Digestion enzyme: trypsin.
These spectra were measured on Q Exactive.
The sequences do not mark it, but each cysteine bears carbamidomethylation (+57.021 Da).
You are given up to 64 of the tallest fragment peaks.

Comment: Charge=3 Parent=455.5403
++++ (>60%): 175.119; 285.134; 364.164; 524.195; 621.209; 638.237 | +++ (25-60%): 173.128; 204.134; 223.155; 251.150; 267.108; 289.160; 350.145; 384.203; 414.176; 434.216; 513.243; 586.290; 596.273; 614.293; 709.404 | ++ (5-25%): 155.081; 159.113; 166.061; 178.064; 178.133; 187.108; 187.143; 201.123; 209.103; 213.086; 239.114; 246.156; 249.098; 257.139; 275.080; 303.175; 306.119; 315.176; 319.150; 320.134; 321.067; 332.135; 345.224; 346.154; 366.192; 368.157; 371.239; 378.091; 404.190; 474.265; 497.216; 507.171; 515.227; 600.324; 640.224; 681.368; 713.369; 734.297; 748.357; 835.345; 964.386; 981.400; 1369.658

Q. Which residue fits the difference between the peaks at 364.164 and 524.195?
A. Spacing 160.031 -> cysteine (C) with carbamidomethylation, residue mass 160.031.

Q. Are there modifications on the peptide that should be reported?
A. None to report.

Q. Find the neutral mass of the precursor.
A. 1363.599 Da, the result of (m/z minus 1.00728) times 3.

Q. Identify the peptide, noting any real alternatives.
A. VFHETLNCCGK
Probability correct: 0.99

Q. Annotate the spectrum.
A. 187.108 -> y2-NH3; 204.134 -> y2; 346.154 -> y3-H2O; 350.145 -> int(HET-H2O); 364.164 -> y3; 366.192 -> b3-H2O; 368.157 -> int(HET); 378.091 -> int(CCG); 384.203 -> b3; 414.176 -> int(FHE); 507.171 -> y4-NH3; 513.243 -> b4; 515.227 -> int(FHET); 524.195 -> y4; 614.293 -> b5; 621.209 -> y5-NH3; 638.237 -> y5; 734.297 -> y6-NH3; 835.345 -> y7-NH3; 964.386 -> y8-NH3

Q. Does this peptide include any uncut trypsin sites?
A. Count: 0.

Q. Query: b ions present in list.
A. b3, b4 and b5.